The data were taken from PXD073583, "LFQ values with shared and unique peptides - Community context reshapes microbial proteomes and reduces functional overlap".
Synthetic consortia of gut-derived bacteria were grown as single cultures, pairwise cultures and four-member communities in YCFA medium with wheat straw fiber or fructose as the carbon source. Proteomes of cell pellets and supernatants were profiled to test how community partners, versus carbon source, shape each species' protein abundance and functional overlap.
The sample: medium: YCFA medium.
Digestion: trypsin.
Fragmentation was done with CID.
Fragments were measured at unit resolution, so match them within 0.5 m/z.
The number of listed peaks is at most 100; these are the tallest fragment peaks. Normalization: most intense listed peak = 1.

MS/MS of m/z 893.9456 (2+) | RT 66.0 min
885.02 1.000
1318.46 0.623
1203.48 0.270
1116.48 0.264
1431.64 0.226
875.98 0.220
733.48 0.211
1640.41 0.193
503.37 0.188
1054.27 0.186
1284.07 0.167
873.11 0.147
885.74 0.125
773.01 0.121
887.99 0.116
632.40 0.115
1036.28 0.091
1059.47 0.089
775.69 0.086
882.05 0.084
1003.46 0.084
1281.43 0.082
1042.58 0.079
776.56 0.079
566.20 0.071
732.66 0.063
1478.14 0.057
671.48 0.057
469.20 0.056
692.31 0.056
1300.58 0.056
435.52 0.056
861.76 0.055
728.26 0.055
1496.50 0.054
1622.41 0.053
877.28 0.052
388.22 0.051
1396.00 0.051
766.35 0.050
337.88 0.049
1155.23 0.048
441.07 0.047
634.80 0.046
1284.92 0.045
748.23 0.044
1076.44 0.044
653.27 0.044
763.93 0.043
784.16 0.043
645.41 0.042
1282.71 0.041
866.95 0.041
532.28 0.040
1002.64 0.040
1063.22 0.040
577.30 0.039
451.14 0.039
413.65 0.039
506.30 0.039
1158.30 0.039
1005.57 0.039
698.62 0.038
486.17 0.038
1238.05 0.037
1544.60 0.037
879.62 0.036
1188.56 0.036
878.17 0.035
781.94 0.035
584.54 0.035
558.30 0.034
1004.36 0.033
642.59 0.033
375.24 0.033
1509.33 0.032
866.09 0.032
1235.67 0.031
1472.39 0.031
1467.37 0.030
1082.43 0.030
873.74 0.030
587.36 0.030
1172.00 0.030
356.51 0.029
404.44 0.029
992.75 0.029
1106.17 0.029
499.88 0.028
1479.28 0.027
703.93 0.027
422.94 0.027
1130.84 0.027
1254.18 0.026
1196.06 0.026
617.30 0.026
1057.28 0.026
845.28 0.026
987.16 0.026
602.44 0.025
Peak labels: 388.22 [y3 +QLK], 503.37 [y4 +D], 632.40 [y5 +E], 733.48 [y6 +T], 1059.47 [y8 +YY], 1116.48 [y9 +G], 1203.48 [y10 +S], 1318.46 [y11 +D], 1431.64 [y12 +I], 1544.60 [y13 +L], 773.01 [y13++], 469.20 [b4], 671.48 [b6 +DS], 728.26 [b7 +G], 1054.27 [b9 +YY], 1300.58 [y11-H2O], 451.14 [b4-H2O], 566.20 [b5-H2O], 653.27 [b6-H2O], 1036.28 [b9-H2O], 885.02 [parent-H2O++], 885.74 [parent-NH3++]
Assignment: ELLIDSGYYTEDQLK (confidence 0.99)
Modified residues: none; Elemental formula: C80H123N17O29; Calculated mass: 1785.8673 Da; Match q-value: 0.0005; Protein match: Putative multiple sugar transport system substrate-binding protein (SAMN02745229_00831, A0A1M5V1I0); Position in protein: 362-376; Precursor neutral mass: 1785.877 Da